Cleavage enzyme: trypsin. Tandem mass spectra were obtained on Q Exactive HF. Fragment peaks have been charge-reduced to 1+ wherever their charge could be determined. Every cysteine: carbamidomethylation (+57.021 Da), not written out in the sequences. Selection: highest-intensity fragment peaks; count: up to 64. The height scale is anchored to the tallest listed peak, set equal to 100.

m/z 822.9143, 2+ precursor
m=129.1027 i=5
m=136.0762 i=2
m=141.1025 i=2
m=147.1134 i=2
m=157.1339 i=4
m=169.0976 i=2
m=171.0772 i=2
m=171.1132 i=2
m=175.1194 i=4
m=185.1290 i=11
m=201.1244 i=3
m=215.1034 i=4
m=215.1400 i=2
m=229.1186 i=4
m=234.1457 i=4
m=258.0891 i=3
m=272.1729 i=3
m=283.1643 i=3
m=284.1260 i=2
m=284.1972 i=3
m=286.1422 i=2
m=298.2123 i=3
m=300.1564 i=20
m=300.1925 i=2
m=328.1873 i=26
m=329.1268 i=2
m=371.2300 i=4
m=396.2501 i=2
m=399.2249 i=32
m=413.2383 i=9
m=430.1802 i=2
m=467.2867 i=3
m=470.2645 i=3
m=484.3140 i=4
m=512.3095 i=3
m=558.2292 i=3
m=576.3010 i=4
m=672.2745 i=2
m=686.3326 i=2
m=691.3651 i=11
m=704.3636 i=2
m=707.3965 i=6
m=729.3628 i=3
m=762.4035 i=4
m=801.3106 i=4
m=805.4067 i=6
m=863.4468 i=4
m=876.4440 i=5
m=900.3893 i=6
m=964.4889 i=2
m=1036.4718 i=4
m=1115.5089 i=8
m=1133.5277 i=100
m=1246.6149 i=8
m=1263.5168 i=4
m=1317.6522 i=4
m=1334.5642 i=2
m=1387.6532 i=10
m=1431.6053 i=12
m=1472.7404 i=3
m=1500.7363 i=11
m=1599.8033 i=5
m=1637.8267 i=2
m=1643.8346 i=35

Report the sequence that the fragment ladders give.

A precursor at m/z 822.9143 with charge 2+ means a neutral mass of 1643.814 Da.

From a start of water plus a proton (19.018), the y ions read from the C-terminal end:
y1 147.1134: +128.0956 = K
y2 234.1457: +87.0323 = S
y 576.3010: +342.1553 = a gap (residues unknown)
y 704.3636: +128.0626 = Q
y 805.4067: +101.0431 = T
y 876.4440: +71.0373 = A
y 1036.4718: +160.0278 = C(+57.02)
y 1133.5277: +97.0559 = P
y 1246.6149: +113.0872 = L/I
y 1317.6522: +71.0373 = A
Step from the last y ion to MH+: 327.17 = a gap (residues unknown)

b fragments, read from the N-terminus, starting with one proton (1.007):
b2 215.1034: +214.0961 = a gap that may be D + V (this step gives no order)
b3 328.1873: +113.0839 = L/I
b4 399.2249: +71.0376 = A
b5 512.3095: +113.0846 = L/I

These singly charged ions give only part of the sequence: (214.0961 Da)LALPCATQ(342.1553 Da)SK. Read L as L or I.

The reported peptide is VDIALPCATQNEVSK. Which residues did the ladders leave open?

VD accounts for the 214.0961 gap (calc. 214.095).
NEV accounts for the 342.1553 gap (calc. 342.154).
Whole peptide: calculated 1643.819 Da, measured 1643.814.

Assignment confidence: 99%
Identified fragments:
y10+: 1133.5277
b4+: 399.2249
b3+: 328.1873
internal-DIA: 300.1564
internal-IA: 185.1290
internal-DIAL: 413.2383
y10-H2O+: 1115.5089
y11+: 1246.6149
y7+: 805.4067
y8+: 876.4440
y1-H2O+: 129.1027
y9+: 1036.4718
y5+: 576.3010
internal-DI: 229.1186
a5+: 484.3140
internal-IA-CO: 157.1339
y2+: 234.1457
a4+: 371.2300
y12+: 1317.6522
b2+: 215.1034
b5+: 512.3095
internal-DI-CO: 201.1244
internal-PC: 258.0891
internal-IAL: 298.2123
internal-PCA: 329.1268
a3+: 300.1925
internal-PCAT: 430.1802
y6+: 704.3636
y1+: 147.1134
internal-PCATQN: 672.2745